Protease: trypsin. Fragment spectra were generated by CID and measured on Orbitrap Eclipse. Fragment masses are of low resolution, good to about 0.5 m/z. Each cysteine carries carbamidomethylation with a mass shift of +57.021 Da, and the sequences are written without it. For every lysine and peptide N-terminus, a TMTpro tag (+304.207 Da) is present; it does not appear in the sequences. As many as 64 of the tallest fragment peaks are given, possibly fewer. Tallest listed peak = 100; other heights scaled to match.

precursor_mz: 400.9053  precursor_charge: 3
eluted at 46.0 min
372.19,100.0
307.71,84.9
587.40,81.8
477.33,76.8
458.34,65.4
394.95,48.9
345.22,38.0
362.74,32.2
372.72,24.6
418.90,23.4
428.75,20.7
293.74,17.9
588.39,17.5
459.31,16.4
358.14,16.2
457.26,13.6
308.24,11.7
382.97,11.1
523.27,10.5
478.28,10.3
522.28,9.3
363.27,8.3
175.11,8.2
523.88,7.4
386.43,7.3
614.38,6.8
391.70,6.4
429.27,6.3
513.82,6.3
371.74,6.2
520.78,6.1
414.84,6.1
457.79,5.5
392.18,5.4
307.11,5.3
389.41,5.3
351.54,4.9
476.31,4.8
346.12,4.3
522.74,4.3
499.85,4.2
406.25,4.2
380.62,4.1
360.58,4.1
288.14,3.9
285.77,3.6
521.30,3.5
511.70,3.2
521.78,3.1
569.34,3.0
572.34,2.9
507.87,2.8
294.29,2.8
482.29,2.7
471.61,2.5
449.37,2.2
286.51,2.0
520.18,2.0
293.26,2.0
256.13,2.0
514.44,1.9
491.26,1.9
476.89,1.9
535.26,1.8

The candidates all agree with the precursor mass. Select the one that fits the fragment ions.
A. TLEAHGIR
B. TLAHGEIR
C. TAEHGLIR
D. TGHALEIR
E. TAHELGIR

E
In terms of matched b and y ions, the counts are 8 for A, 5 for B, 9 for C, 5 for D and 15 for E.

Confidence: very high
Peak annotations: 372.19 b4++, 307.71 b3++, 587.40 y5, 477.33 b2, 458.34 y4, 394.95 precursor-H2O+++, 345.22 y3, 362.74 y6++, 428.75 b5++, 588.39 y5 isotope, 457.26 b6++, 478.28 b2 isotope, 175.11 y1, 614.38 b3, 513.82 b7++, 406.25 b1, 288.14 y2, 449.37 a2